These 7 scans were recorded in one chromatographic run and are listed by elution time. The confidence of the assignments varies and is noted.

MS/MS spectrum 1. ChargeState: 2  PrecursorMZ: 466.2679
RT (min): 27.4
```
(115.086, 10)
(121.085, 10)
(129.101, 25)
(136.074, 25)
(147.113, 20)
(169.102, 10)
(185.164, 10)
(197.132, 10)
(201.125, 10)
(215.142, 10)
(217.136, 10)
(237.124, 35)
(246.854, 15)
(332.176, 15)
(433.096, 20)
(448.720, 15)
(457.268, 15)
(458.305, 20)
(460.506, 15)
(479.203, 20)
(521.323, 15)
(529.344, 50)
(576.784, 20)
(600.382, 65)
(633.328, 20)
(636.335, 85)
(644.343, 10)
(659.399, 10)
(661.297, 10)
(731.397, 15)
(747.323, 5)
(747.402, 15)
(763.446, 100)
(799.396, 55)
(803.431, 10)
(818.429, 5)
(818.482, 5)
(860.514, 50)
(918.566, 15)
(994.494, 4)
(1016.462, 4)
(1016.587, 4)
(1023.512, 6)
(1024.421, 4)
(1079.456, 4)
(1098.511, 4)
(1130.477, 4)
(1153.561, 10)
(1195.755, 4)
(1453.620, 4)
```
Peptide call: APYAAGLIR
Confidence: 90%
Theoretical neutral mass: 930.5287 Da | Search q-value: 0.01 | Taxon: Actinidia chinensis
Peak annotations:
immonium Y: 136.074
prec-H2O^2: 457.268
y4: 458.305
y5: 529.344
y6: 600.382
b7: 644.343
y7: 763.446
y8: 860.514

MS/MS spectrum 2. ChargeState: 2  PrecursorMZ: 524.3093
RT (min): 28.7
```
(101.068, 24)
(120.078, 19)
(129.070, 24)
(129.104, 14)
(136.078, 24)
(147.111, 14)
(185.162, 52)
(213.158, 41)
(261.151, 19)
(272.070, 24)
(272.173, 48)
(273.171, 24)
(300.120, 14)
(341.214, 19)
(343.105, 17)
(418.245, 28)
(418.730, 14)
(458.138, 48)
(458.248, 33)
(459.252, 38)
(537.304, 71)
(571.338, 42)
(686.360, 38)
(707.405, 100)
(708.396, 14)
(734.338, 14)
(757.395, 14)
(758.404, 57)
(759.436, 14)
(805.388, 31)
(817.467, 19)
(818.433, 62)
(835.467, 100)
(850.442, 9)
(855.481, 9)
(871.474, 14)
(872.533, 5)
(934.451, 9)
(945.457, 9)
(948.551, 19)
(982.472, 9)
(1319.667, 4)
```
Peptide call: VLQGILYNK
Confidence: 80%
Alternative assignments: something unlisted (20%)
Peak annotations:
immonium Y: 136.078
y1: 147.111
a2: 185.162
b2: 213.158
y2: 261.151
b3: 341.214
y7^2: 418.245
y4: 537.304
y6: 707.405
y7-NH3: 818.433
y7: 835.467
y8: 948.551

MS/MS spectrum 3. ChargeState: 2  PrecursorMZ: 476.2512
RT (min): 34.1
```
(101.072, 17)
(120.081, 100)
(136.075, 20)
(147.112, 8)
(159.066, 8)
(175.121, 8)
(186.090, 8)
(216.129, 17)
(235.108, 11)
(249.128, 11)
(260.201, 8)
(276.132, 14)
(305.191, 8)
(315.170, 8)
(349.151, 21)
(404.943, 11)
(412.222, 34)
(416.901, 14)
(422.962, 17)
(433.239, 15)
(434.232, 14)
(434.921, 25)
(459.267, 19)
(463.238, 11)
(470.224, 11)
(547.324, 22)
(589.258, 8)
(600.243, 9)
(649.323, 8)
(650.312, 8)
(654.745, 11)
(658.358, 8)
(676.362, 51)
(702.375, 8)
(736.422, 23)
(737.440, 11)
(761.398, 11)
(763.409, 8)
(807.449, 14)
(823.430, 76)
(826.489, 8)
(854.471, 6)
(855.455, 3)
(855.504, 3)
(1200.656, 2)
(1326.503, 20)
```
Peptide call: GAFEWTLK
Confidence: 70%
Alternative assignments: something unlisted (30%)
Peak annotations:
a2: 101.072
immonium F: 120.081
y1: 147.112
y2: 260.201
b3: 276.132
y6^2: 412.222
y4: 547.324
y5-H2O: 658.358
y5: 676.362
y6: 823.430

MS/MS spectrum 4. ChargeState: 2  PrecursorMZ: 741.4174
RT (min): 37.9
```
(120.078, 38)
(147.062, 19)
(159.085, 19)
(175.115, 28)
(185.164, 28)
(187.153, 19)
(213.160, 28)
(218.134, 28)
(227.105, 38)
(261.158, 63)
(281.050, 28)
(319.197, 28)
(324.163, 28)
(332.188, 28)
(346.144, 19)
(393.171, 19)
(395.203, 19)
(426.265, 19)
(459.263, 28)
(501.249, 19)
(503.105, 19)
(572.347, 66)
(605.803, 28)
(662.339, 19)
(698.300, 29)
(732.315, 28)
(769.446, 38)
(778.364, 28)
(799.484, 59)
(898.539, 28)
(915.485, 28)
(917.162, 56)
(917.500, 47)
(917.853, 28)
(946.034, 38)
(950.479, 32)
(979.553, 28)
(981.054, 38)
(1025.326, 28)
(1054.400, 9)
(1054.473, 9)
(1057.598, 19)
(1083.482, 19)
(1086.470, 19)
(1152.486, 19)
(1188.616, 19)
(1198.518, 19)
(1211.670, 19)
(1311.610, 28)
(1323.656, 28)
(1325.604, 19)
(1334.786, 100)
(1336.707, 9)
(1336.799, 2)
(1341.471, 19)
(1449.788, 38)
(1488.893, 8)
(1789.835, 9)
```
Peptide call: no reliable match

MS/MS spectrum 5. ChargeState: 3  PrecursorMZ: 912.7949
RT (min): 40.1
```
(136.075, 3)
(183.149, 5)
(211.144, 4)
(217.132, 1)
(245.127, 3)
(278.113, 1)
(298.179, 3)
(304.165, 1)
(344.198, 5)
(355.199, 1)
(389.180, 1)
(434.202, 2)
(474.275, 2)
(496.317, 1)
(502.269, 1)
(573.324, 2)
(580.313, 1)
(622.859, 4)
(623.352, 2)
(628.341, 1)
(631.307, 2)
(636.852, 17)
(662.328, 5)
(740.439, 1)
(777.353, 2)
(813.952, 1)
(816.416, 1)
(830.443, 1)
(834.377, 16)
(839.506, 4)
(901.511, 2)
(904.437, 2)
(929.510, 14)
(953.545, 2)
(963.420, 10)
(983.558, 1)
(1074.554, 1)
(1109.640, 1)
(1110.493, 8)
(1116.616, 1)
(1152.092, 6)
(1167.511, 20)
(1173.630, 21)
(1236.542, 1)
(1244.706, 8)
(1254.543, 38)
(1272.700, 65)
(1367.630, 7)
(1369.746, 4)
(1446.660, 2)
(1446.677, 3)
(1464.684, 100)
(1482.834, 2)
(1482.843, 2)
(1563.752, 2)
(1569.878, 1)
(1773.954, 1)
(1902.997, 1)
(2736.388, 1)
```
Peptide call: unassigned

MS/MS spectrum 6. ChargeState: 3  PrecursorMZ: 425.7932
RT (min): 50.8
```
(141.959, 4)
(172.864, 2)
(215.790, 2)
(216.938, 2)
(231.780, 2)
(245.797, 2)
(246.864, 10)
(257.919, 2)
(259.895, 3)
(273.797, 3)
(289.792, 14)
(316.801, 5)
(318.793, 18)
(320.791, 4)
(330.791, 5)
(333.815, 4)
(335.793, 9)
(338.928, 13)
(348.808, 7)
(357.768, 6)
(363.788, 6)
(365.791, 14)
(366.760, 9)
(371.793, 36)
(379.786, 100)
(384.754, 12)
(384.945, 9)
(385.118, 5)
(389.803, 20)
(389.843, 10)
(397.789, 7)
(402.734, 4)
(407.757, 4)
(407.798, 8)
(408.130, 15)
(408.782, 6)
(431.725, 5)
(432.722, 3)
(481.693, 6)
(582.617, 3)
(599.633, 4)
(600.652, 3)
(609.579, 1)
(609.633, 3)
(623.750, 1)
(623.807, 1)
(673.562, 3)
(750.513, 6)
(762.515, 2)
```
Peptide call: no reliable match

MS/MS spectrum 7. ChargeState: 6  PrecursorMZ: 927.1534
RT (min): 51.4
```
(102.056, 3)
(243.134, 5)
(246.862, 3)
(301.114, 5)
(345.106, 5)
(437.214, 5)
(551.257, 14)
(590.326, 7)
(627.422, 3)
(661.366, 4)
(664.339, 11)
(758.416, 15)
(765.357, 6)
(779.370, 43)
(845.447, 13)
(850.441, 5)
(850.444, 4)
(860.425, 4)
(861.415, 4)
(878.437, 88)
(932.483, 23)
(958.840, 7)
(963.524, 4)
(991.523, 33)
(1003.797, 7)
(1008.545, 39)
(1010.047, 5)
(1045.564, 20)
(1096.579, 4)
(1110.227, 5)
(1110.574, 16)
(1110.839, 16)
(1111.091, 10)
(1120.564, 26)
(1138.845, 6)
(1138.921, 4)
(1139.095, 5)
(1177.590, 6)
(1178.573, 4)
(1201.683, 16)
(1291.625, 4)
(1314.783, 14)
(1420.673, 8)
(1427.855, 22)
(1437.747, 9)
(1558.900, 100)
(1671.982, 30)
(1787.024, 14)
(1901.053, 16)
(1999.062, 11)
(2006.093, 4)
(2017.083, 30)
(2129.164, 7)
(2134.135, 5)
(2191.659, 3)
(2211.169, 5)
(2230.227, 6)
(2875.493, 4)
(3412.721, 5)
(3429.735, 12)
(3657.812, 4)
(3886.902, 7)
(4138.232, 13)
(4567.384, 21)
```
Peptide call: no reliable match

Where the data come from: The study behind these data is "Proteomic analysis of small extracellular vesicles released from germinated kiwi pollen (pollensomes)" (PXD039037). The sample was sourced from Actinidia chinensis. Sample details: material: extracellular vesicles from pollen; treatment: germinated pollen; medium: germination medium (10% sucrose, boric acid, calcium nitrate). Digestion of the proteins employed trypsin. Instrument = TripleTOF 6600.